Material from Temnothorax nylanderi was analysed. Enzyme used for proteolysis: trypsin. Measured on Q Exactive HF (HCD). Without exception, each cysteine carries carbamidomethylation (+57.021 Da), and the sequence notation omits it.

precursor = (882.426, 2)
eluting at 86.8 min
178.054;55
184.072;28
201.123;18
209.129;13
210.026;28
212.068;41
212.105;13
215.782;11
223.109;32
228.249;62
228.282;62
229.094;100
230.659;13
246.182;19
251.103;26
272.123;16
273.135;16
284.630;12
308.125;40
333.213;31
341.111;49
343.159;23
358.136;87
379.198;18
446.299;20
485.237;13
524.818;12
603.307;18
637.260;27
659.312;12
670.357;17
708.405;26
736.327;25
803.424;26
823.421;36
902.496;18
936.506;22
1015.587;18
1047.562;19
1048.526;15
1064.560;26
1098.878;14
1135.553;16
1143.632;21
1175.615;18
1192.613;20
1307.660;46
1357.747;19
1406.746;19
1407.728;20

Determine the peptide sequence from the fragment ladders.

Precursor: m/z 882.426; charge: 2+; neutral mass: 1762.837 Da.

y series, C-terminal end first, starting from the mass of water plus a proton (19.018):
y2 246.182: +227.164 = maybe K + V; order not shown
y3 333.213: +87.031 = S
y4 446.299: +113.086 = L/I
y ion 823.421: +377.122 = a gap, not read here
y ion 936.506: +113.085 = L/I
y ion 1064.560: +128.054 = Q
y ion 1192.613: +128.053 = Q
y ion 1307.660: +115.047 = D
Interval from the last y ion to the full peptide (MH+): 456.18 = a gap, not read here

Stepping through the b ions from the N-terminus, beginning from a proton (1.007):
b2 229.094: +228.087 = maybe M + P, or N + N; order not shown
b3 358.136: +129.042 = E

The complement of y 1307.660 lies 99.06 from b 358.136: V

Putting the steps together: [228.087 Da]EVDQQL[377.122 Da]LS[227.164 Da]. This is not a full sequence. Any L could be I.

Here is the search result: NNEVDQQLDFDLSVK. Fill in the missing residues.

NN accounts for the 228.087 gap (calc. 228.086).
DFD accounts for the 377.122 gap (calc. 377.122).
VK accounts for the 227.164 gap (calc. 227.163).
The peptide's calculated mass is 1762.837 Da.

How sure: 99%
Fragment matches:
- b2-NH3+, 212.068
- b2+, 229.094
- y2+, 246.182
- y3+, 333.213
- b3-NH3+, 341.111
- int. NEV, 343.159
- b3+, 358.136
- y4+, 446.299
- int. DQQL, 485.237
- y7+, 823.421
- y8+, 936.506
- y9+, 1064.560
- y10+, 1192.613
- y11+, 1307.660